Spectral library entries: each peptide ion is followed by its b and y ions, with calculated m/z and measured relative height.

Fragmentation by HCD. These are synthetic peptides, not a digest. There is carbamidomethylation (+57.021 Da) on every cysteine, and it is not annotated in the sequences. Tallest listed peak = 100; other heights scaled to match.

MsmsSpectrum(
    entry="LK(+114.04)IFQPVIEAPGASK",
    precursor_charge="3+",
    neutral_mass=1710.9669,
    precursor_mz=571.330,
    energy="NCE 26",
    peakList=[(230.132, 1, "y5^2+"), (234.145, 1, "y2"), (308.694, 2, "b4^2+"), (356.229, 4, "b2"), (372.724, 24, "b5^2+"), (386.714, 9, "y8^2+"), (421.250, 28, "b6^2+"), (459.256, 27, "y5"), (469.313, 3, "b3"), (470.784, 11, "b7^2+"), (484.774, 29, "y10^2+"), (527.326, 3, "b8^2+"), (530.293, 19, "y6"), (591.848, 1, "b9^2+"), (616.382, 8, "b4"), (659.336, 49, "y7"), (744.440, 85, "b5"), (772.420, 100, "y8"), (871.488, 7, "y9"), (940.561, 19, "b7"), (968.541, 16, "y10")]
)

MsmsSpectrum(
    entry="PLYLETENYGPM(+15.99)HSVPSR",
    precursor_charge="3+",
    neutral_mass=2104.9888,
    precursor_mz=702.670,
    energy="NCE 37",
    peakList=[(175.119, 18, "y1"), (211.144, 100, "b2"), (341.685, 5, "y6^2+"), (359.204, 94, "y3"), (374.207, 40, "b3"), (458.272, 19, "y4"), (463.729, 5, "y8^2+"), (487.292, 4, "b4"), (492.240, 16, "y9^2+"), (545.304, 50, "y5"), (573.772, 9, "y10^2+"), (630.793, 10, "y11^2+"), (682.363, 46, "y6"), (926.451, 15, "y8"), (983.473, 22, "y9"), (1146.536, 11, "y10"), (1260.579, 5, "y11")]
)

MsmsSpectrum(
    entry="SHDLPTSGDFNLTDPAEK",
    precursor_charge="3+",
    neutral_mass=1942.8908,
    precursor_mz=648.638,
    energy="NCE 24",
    peakList=[(147.113, 6, "y1"), (225.098, 5, "b2"), (276.155, 3, "y2"), (340.125, 5, "b3"), (347.193, 3, "y3"), (387.206, 5, "y7^2+"), (444.245, 45, "y4"), (453.209, 28, "b4"), (455.699, 14, "b9^2+"), (517.761, 7, "y9^2+"), (529.233, 11, "b10^2+"), (550.262, 1, "b5"), (559.272, 30, "y5"), (586.254, 24, "b11^2+"), (642.796, 34, "b12^2+"), (651.310, 16, "b6"), (660.320, 100, "y6"), (693.320, 5, "b13^2+"), (738.342, 9, "b7"), (746.352, 2, "y14^2+"), (750.834, 3, "b14^2+"), (773.404, 33, "y7"), (795.363, 5, "b8"), (887.447, 37, "y8"), (910.390, 47, "b9"), (1034.515, 6, "y9"), (1057.458, 14, "b10"), (1171.501, 18, "b11")]
)